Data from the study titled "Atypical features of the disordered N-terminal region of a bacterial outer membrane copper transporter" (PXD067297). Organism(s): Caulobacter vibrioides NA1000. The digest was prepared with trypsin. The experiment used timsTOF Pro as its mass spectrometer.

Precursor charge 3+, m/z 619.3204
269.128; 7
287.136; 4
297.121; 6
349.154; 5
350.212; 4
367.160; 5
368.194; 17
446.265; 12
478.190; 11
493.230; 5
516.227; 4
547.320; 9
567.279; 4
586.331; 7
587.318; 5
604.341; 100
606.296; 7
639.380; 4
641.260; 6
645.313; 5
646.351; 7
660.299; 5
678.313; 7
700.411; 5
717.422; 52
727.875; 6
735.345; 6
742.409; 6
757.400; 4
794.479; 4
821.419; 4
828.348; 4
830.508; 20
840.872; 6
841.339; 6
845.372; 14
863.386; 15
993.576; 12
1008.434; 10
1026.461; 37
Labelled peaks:
| m/z | ion |
|---|---|
| 269.128 | b3-H2O |
| 287.136 | b3 |
| 349.154 | GQY internal |
| 350.212 | y7-H2O²⁺ |
| 368.194 | b4-H2O |
| 446.265 | y4 |
| 478.190 | YEGQ internal |
| 493.230 | TVYE internal |
| 547.320 | y5 |
| 586.331 | y6-H2O |
| 587.318 | y6-NH3 |
| 604.341 | y6 |
| 660.299 | b6-H2O |
| 678.313 | b6 |
| 700.411 | y7-NH3 |
| 717.422 | y7 |
| 735.345 | b7 |
| 830.508 | y8 |
| 845.372 | b8-H2O |
| 863.386 | b8 |
| 993.576 | y9 |
| 1008.434 | b9-H2O |
| 1026.461 | b9 |
Rank 1: ANTVYEGQYLLGTSIAR [secure, 99%]
Mods: none
Formula: C82H130N22O27
Protein: Argininosuccinate synthase (argG, B8GXL9)
Organism: Caulobacter vibrioides
Residues whose order the peaks leave open: A1-T3, V4-E6, S14-R17